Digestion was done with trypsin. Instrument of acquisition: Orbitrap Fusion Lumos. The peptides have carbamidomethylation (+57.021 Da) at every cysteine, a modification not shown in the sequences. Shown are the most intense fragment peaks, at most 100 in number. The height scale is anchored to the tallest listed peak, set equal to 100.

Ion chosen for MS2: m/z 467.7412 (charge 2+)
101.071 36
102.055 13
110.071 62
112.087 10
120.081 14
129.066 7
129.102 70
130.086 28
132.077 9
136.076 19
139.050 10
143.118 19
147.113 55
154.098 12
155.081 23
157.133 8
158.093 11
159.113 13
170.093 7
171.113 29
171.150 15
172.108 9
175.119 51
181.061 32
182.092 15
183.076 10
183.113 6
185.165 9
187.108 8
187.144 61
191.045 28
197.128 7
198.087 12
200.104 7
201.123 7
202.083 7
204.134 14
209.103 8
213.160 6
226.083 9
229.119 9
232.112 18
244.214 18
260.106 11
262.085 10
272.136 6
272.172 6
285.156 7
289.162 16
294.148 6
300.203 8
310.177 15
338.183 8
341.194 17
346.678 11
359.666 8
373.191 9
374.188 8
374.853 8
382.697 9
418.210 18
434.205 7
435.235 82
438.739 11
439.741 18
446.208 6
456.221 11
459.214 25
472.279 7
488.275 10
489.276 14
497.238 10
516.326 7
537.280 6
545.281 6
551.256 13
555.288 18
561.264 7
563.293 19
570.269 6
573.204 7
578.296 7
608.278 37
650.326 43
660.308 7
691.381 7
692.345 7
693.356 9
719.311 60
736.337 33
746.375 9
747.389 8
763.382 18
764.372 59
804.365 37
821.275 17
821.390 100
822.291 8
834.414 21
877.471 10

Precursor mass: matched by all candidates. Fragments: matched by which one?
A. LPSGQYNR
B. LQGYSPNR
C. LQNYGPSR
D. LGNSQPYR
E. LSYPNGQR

Pick D, LGNSQPYR. b and y ions with a match: 3 for A, 3 for B, 2 for C, 9 for D and 3 for E.

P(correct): 99%
Peak assignments: 175.119 [y1], 338.183 [y2], 435.235 [y3], 563.293 [y4], 650.326 [y5], 764.372 [y6], 821.390 [y7], 171.113 [b2], 285.156 [b3], 158.093 [y1-17], 418.210 [y3-17], 545.281 [y4-18], 804.365 [y7-17], 143.118 [a2], 101.071 [immonium Q], 112.087 [immonium R-17], 136.076 [immonium Y]
Likely interfering peptide: NM(+15.99)CVIAHVDHGK/3 at m/z 466.22, with 147.113 [y1], 204.134 [y2], 262.085 [b2], 341.194 [y3], 456.221 [y4], 555.288 [y5], 692.345 [y6], 763.382 [y7]